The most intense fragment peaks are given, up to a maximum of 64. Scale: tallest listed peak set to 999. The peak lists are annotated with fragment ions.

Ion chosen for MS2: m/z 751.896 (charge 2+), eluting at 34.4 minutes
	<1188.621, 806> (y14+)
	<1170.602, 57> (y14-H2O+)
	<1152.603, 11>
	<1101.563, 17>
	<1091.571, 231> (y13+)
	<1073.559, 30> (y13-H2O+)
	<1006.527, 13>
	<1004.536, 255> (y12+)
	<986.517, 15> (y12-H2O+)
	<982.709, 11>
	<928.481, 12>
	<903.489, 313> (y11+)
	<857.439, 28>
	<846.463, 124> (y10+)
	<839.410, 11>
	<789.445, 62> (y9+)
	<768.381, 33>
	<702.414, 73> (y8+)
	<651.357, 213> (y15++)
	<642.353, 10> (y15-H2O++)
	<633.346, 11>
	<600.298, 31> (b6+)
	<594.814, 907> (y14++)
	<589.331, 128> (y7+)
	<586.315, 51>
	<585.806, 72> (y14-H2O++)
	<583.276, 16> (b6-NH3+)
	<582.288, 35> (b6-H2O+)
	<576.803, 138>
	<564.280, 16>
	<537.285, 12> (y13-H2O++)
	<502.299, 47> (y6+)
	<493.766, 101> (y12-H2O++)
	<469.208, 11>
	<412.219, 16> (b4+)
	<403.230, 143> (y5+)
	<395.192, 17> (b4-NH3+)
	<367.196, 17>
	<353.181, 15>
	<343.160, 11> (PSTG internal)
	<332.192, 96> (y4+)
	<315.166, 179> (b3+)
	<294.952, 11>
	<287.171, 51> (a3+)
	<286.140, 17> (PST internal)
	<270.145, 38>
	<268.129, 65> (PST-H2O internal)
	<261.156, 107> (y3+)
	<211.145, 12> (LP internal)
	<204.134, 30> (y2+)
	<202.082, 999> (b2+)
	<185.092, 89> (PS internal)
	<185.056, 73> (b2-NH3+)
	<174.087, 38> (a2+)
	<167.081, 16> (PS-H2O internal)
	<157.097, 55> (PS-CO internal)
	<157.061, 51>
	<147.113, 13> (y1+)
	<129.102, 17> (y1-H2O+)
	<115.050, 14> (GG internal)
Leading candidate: SNLPSTGGSLSVAAGGK, probability 99%
PTMs: none; Molecular formula: C62H107N19O24; Monoisotopic mass: 1501.7736 Da; Explained intensity: 92%; Taxon: Homo sapiens; Order not shown by the fragments: S1-N2

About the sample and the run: Sample from Homo sapiens. Tandem mass spectra were obtained by HCD.